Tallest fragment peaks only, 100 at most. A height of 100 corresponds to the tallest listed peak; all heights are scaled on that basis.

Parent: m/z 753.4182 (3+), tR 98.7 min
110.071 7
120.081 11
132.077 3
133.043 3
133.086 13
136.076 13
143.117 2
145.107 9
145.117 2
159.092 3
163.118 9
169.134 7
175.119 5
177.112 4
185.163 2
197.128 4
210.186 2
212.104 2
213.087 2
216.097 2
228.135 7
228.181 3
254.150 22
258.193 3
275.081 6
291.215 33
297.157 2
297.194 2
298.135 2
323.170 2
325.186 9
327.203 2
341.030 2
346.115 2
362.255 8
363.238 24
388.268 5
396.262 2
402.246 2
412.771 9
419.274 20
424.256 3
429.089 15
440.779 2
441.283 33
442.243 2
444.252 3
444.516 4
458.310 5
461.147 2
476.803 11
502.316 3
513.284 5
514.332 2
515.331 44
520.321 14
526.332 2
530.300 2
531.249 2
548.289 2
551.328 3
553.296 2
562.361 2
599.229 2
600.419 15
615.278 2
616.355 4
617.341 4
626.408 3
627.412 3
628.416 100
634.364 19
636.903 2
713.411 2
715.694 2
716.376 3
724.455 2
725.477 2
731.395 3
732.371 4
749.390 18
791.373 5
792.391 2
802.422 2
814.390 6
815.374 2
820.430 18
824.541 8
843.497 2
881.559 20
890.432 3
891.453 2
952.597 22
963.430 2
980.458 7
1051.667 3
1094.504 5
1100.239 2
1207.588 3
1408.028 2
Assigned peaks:
- b5, 628.416
- b4, 515.331
- y1, 291.215
- b9, 952.597
- internal-PVG, 254.150
- b8, 881.559
- y3, 419.274
- y5, 634.364
- y7, 820.430
- y6, 749.390
- a5, 600.419
- y4, 520.321
- internal-PVGA, 325.186
- y2, 362.255
- b7, 824.541
- internal-IN, 228.135
- internal-PV-CO, 169.134
- y8, 980.458
- internal-NC(+57.02), 275.081
- b3, 458.310
- y9, 1094.504
- internal-PV, 197.128
- y5-NH3, 617.341
- y5-H2O, 616.355
- y6-NH3, 732.371
- y10, 1207.588
- y4-H2O, 502.316
- b1, 258.193
- b10, 1051.667
- Imm-C(cam), 133.043
- internal-PVGAV, 424.256
- y7-H2O, 802.422
- internal-NC(+57.02)AD, 461.147
- internal-VIN, 327.203
- y8-NH3, 963.430
- internal-NT, 216.097
- y3-NH3, 402.246
Peptide: (+144.10)-ISLGLPVGAVINC(+57.02)ADNTGAK(+144.10) - firm
Formula: C92[13C]6H168N26[15N]2O30S
Calculated monoisotopic mass: 2257.2344 Da
Error: -0.7 ppm
Matched intensity: 62%
Cleavages seen: 17 of 19
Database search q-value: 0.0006
Precursor neutral mass: 2257.233 Da

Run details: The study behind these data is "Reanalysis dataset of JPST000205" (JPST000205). Species of origin: Homo sapiens. Sample details: strain: HCT116; material: cells; health: colorectal cancer; itraq mix: metastatic clone (116, 117) vs non-metastatic parent clone (114, 115). Proteins were digested with trypsin. Data were collected on LTQ Orbitrap Velos.